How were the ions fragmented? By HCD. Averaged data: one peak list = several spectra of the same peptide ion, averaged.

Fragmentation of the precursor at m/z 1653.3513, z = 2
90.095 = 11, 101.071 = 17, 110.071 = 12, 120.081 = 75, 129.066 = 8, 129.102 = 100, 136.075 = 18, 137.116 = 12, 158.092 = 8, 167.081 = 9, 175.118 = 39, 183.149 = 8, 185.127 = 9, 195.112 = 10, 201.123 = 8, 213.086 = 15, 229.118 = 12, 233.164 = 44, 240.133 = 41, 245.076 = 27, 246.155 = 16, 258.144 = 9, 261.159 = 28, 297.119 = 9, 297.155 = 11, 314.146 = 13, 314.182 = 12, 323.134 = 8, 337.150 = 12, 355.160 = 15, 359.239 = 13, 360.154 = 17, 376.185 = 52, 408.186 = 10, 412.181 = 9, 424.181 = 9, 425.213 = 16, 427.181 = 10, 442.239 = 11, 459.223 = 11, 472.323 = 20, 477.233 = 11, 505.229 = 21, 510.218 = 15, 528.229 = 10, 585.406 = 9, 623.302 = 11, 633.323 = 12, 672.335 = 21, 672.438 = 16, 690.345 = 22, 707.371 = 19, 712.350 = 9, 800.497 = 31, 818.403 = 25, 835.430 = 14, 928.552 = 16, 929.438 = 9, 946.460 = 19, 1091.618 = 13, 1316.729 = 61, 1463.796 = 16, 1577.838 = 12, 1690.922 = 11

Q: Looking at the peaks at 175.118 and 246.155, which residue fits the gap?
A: Between the peaks lies a gap of 71.037, matching alanine (A), for which the residue mass is 71.037.

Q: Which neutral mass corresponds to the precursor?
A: 3304.688 Da, where the mass equals 2 times (m/z − 1.00728).

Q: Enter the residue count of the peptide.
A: Number of residues: 29.

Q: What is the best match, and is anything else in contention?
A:
1) FLDEKGQQPNPDFVLNFPQYQGASILLAR, 99%

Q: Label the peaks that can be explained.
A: 120.081 [imm(F)], 1316.729 [y(12)], 376.185 [b(3)], 233.164 [a(2)], 240.133 [int(EK-H2O)], 175.118 [y(1)], 800.497 [y(8)], 261.159 [b(2)], 245.076 [int(DE)], 818.403 [b(7)], 690.345 [b(6)], 505.229 [b(4)], 672.335 [b(6)-H2O], 472.323 [y(4)], 946.460 [b(8)], 136.075 [imm(Y)], 360.154 [int(PDF)], 101.071 [imm(Q)], 1463.796 [y(13)], 928.552 [y(9)], 672.438 [y(6)], 246.155 [y(2)], 213.086 [int(PD)], 314.146 [int(GQQ)], 359.239 [y(3)], 1091.618 [y(10)], 314.182 [int(KGQ)], 229.118 [int(LD)], 633.323 [b(5)], 1577.838 [y(14)], 459.223 [int(PDFV)], 477.233 [a(4)], 1690.922 [y(15)], 442.239 [int(KGQQ)], 185.127 [int(LA)], 258.144 [int(EK)], 929.438 [b(8)-NH3], 424.181 [int(PNPD)], 585.406 [y(5)], 129.066 [int(GA)], 201.123 [int(SI)], 158.092 [y(1)-NH3]

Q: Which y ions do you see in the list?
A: y1, y2, y3, y4, y5, y6, y8, y9, y10, y12, y13, y14 and y15.

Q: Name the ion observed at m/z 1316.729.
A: The identity of the m/z 1316.729 peak is y(12): the last 12 residues (PQYQGASILLAR), charge 1+.

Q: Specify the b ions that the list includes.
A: b2, b3, b4, b5, b6, b7 and b8.